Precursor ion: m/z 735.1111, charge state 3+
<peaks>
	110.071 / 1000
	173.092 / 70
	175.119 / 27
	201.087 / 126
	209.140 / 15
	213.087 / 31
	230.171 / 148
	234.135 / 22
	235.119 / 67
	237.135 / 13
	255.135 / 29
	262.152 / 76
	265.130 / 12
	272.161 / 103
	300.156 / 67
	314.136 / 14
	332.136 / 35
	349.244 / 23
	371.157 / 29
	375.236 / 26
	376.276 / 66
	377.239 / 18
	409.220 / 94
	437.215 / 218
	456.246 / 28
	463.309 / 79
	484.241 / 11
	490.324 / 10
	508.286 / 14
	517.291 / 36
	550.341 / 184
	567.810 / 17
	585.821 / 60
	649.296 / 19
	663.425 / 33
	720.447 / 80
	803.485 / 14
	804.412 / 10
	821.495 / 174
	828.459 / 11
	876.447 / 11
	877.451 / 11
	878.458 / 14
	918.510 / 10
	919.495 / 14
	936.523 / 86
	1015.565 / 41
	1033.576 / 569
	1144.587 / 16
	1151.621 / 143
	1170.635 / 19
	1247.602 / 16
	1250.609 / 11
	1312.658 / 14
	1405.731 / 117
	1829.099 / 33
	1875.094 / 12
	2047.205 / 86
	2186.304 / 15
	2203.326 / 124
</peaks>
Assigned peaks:
175.119 → y1
375.236 → y3
828.459 → y7
1875.094 → y12
1829.099 → b10
2203.326 → prec
230.171 → cleaved tag
Top candidate: (+229.16)-VMNSK(+229.16)K(+229.16)PQLDVTR - 0.90
Calculated mass: 2202.3127 Da | Explained intensity: 9% | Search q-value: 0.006 | Source protein: Ribosome biogenesis regulatory protein homolog (RRS1, Q15050) | Protein positions: 274-286 | Organism: Homo sapiens | Neutral mass: 2202.311 Da

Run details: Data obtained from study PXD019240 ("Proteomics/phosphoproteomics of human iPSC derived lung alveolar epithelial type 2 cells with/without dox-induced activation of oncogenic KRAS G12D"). Species: Homo sapiens. The sample: strain: iPSC line with NKX2-1 GFP and SFTPC tdTomato reporters; material: iPSC-derived alveolar epithelial type 2 cells; genotype: doxycycline-inducible KRAS G12D in AAVS1; extract: whole proteome; tmt mix: doxycycline vs vehicle. Enzymatic digestion was performed using trypsin. MS used: Q Exactive HF-X. Peaks come from MaxQuant's processed lists, in which most multiply charged fragments are given as 1+.